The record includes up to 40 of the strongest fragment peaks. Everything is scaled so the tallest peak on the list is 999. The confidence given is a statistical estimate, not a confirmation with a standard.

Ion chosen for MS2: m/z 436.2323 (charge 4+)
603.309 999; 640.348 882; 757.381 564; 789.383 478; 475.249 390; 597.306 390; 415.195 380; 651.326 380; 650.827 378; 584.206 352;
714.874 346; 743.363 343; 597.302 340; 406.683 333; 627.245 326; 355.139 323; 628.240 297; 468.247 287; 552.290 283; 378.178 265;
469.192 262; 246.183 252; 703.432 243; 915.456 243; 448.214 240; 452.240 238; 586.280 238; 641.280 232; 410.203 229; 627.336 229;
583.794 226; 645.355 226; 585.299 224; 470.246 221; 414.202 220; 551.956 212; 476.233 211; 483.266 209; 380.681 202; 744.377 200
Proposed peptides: {"AELKAEGKPEQIWDK": 0.90}
Elemental formula: C78H124N20O25 | Calculated monoisotopic mass: 1740.9046 Da | Matched intensity: 12% | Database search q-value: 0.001 | Precursor neutral mass: 1740.900 Da | Order not shown by the fragments: A1-L3, A5-K8, P9-I12, W13-K15
Labelled peaks:
603.309 999 none; 640.348 882 none; 757.381 564 none; 789.383 478 none; 475.249 390 none; 597.306 390 none; 415.195 380 none; 651.326 380 y11²⁺ isotope; 650.827 378 y11²⁺; 584.206 352 none;
714.874 346 y12²⁺; 743.363 343 none; 597.302 340 none; 406.683 333 none; 627.245 326 none; 355.139 323 none; 628.240 297 none; 468.247 287 none; 552.290 283 none; 378.178 265 none;
469.192 262 none; 246.183 252 none; 703.432 243 none; 915.456 243 y7; 448.214 240 y3; 452.240 238 none; 586.280 238 none; 641.280 232 none; 410.203 229 none; 627.336 229 none;
583.794 226 none; 645.355 226 none; 585.299 224 none; 470.246 221 none; 414.202 220 none; 551.956 212 none; 476.233 211 none; 483.266 209 none; 380.681 202 none; 744.377 200 none

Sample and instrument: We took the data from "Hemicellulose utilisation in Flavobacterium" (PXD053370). Source organism: Flavobacterium sp. F52. The sample: material: whole cells; medium: minimal A medium with glucose. The peptides result from digestion with trypsin. The mass spectrometer was Orbitrap Fusion.